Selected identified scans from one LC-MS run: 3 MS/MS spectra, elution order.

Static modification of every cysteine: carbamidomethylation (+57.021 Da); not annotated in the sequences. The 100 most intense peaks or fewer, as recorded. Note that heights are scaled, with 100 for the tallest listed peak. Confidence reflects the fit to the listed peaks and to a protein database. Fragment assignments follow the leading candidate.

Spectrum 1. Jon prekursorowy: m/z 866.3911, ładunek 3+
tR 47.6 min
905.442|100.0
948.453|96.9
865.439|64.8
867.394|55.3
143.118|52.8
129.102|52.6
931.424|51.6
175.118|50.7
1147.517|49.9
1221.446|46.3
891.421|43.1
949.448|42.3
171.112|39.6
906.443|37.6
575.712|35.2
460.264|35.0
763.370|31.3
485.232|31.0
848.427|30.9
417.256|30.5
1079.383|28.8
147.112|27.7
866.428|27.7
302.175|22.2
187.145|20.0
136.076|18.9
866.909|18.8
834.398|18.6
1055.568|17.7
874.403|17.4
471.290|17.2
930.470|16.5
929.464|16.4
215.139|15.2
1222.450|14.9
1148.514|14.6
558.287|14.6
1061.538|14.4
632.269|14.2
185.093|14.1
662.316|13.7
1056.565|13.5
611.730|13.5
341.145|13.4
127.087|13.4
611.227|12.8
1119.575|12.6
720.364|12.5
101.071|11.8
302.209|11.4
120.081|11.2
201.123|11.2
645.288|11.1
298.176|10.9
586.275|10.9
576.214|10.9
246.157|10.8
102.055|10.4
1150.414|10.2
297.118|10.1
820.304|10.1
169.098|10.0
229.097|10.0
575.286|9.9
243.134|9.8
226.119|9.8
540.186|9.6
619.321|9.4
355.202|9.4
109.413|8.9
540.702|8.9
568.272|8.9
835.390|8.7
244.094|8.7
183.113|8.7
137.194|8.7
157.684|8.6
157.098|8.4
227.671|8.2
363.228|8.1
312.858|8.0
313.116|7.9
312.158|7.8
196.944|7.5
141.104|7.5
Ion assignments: 948.453 is y10, 143.118 is a2, 931.424 is y10-NH3, 175.118 is y1, 1221.446 is b12, 891.421 is y9, 949.448 is y10 iso1, 171.112 is b2, 460.264 is y4, 763.370 is y7, 485.232 is b5, 1079.383 is b10, 187.145 is internal IT-CO, 834.398 is y8, 874.403 is y9-NH3, 215.139 is internal IT, 1222.450 is b12 iso1, 1061.538 is y11, 632.269 is b6, 662.316 is y6, 645.288 is y6-NH3, 102.055 is imm. E, 1150.414 is b11, 575.286 is y5, 568.272 is b6-CH4SO, 244.094 is internal EN
Sequence: AVENAM[Oxidation]DGCDAAITTLGGATSDGGK[Carbamyl]R, probability 0.90
PTMs: oxidation on M6 and carbamylation on K25
Precursor error: +0.8 ppm
Share of listed intensity explained: 41%
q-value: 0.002
Neutral mass: 2596.151 Da

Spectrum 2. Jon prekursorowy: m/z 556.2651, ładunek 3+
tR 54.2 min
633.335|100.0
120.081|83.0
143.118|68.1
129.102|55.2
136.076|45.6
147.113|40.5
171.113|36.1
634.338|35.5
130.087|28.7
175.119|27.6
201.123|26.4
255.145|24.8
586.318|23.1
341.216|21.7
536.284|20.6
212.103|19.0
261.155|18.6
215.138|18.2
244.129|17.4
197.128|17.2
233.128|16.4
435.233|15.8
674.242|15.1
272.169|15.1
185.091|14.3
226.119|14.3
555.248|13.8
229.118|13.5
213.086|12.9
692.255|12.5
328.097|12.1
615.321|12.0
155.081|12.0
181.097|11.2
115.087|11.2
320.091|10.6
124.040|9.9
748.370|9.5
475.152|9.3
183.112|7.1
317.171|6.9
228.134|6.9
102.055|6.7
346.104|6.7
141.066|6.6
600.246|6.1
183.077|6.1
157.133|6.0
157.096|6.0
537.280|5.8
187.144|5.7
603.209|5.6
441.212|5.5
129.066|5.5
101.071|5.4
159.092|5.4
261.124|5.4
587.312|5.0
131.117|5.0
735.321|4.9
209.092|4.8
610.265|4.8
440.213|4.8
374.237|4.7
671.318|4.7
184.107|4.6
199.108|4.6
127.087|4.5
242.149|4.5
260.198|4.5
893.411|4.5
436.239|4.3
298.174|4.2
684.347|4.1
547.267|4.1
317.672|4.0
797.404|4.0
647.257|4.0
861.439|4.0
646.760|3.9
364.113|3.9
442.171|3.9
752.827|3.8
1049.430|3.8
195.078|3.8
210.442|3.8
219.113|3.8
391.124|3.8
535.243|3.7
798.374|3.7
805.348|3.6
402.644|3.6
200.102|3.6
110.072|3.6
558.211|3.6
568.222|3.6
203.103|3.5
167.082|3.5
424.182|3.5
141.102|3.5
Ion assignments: 633.335 is y5, 136.076 is imm. Y, 634.338 is y5 iso1, 175.119 is y1, 255.145 is y2-NH3, 536.284 is y4, 435.233 is y3, 674.242 is b6-H2O, 272.169 is y2, 692.255 is b6, 615.321 is y5-H2O, 748.370 is y6, 475.152 is b4-H2O, 317.171 is y5++, 102.055 is a1, 346.104 is b3-H2O, 603.209 is b5-H2O, 101.071 is imm. Q, 587.312 is y10++, 436.239 is y3 iso1, 317.672 is y5++ iso1, 861.439 is y7, 364.113 is b3, 805.348 is b7
Sequence: ESM[Oxidation]EQALLDPTYPR as its M+1 isotope, probability 0.99
PTMs: oxidation on M3
Share of listed intensity explained: 32%
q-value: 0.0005
Neutral mass: 1665.773 Da (M+1 peak)

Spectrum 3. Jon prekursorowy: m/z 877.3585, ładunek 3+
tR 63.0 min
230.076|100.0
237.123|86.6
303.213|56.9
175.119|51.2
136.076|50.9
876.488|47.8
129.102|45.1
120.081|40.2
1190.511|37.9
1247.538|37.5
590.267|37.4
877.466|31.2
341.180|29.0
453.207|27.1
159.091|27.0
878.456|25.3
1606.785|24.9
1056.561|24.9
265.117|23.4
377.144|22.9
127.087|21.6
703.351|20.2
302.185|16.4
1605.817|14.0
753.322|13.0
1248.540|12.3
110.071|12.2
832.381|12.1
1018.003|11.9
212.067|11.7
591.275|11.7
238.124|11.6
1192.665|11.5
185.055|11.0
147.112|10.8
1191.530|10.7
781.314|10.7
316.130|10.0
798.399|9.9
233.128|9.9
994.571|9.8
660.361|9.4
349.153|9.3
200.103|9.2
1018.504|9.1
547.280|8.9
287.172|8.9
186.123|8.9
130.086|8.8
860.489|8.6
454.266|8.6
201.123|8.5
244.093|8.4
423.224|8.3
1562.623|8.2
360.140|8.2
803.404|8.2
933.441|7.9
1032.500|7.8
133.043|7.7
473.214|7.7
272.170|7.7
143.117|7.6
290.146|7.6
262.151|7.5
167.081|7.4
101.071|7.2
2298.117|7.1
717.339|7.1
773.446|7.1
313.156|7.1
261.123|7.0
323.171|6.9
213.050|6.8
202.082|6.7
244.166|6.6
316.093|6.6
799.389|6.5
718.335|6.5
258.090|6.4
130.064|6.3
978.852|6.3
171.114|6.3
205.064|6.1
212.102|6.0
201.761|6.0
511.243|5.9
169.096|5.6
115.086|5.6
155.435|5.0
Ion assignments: 230.076 is b2, 175.119 is y1, 136.076 is imm. Y, 120.081 is imm. F, 1190.511 is y9, 1247.538 is y10, 590.267 is y4, 453.207 is y3, 159.091 is imm. W, 377.144 is b3, 703.351 is y5, 1248.540 is y10 iso1, 110.071 is imm. H, 832.381 is y6, 212.067 is b2-H2O, 591.275 is y4 iso1, 316.130 is internal WE, 349.153 is a3, 933.441 is y7, 133.043 is imm. C(cam), 290.146 is y2, 213.050 is b2-NH3, 202.082 is a2, 258.090 is internal PC, 205.064 is internal M[Oxidation]G
Sequence: DNFWEM[Oxidation]GATGPCGPCTEIHYDR as its M+1 isotope, probability 0.99
PTMs: oxidation on M6
Share of listed intensity explained: 40%
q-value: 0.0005
Neutral mass: 2629.054 Da (M+1 peak)

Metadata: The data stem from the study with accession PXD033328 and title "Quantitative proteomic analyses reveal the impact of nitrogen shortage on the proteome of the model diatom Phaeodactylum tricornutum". Organism(s): Phaeodactylum tricornutum. Sample conditions: strain: Pt1 CCMP2561; material: cells; time: 7 days. The digesting enzyme was trypsin. The mass spectrometer used was Q Exactive HF, with HCD as the fragmentation method.